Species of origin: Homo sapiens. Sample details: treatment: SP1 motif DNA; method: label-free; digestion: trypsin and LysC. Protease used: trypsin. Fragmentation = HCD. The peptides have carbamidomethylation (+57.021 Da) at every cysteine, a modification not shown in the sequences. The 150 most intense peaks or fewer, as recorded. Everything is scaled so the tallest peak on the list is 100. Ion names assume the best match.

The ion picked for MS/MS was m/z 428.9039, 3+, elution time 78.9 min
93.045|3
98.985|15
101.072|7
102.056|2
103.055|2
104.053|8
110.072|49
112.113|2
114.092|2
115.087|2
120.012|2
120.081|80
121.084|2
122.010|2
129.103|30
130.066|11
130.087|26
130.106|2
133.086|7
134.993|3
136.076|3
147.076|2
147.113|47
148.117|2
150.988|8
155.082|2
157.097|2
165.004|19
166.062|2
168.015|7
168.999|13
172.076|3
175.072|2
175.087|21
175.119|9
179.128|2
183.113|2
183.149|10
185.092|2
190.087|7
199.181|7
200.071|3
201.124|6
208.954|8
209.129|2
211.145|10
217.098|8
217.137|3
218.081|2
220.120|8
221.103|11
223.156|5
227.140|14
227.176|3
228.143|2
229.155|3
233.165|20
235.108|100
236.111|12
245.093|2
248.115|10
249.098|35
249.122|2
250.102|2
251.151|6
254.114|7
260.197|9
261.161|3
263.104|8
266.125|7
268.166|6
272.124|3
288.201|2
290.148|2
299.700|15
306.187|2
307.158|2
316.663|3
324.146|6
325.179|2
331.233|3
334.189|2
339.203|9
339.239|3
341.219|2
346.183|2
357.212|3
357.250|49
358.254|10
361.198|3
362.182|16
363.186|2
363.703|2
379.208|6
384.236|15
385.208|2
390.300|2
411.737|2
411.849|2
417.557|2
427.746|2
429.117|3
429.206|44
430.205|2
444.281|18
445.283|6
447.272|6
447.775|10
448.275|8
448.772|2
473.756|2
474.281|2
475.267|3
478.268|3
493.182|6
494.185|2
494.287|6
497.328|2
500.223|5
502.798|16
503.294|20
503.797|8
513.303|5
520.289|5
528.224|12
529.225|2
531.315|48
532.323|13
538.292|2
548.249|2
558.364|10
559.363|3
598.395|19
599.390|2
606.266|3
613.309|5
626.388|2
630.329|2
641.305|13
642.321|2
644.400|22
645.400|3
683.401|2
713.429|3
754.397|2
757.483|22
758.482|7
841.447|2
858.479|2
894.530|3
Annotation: 147.113 [y1 +K], 260.197 [y2 +L], 357.250 [y3 +P], 179.128 [y3++], 444.281 [y4 +S], 531.315 [y5 +S], 644.400 [y6 +I], 757.483 [y7 +L], 447.775 [y8++ +H], 263.104 [b2 +DF], 528.224 [b4 +QH], 641.305 [b5 +L], 754.397 [b6 +I], 129.103 [y1-H2O], 130.087 [y1-NH3], 339.239 [y3-H2O], 513.303 [y5-H2O], 626.388 [y6-H2O], 502.798 [y9-H2O++], 503.294 [y9-NH3++], 245.093 [b2-H2O], 235.108 [a2], 500.223 [a4], 613.309 [a5], 147.076 [internal SS-CO], 157.097 [internal SP-CO], 175.072 [internal SS], 183.113 [internal IS-H2O], 183.149 [internal PL-CO], 185.092 [internal SP], 199.181 [internal LI-CO], 201.124 [internal IS], 211.145 [internal PL], 223.156 [internal HL-CO], 227.176 [internal LI], 251.151 [internal HL], 254.114 [internal SSP-H2O], 266.125 [internal QH], 272.124 [internal SSP], 379.208 [internal QHL], 385.208 [internal ISSP], 101.072 [Imm-Q], 110.072 [Imm-H], 120.081 [Imm-F], 121.084 [Imm-F isotope], 130.106 [y1-H2O isotope], 148.117 [y1 isotope], 236.111 [a2 isotope], 358.254 [y3 isotope], 445.283 [y4 isotope], 448.275 [y8++ isotope], 503.797 [y9-NH3++ isotope], 529.225 [b4 isotope], 532.323 [y5 isotope], 645.400 [y6 isotope], 758.482 [y7 isotope]
ID: DFQHLISSPLK 0.99
Elemental formula: C59H93N15O17 | Monoisotopic mass: 1283.6874 Da | Bond coverage: 9 of 10 | Protein match: Transcription termination factor 1 (TTF1, Q15361) | Location: 58-68 | Protein's organism: Homo sapiens | Neutral mass: 1283.690 Da | Order not shown by the fragments: D1-F2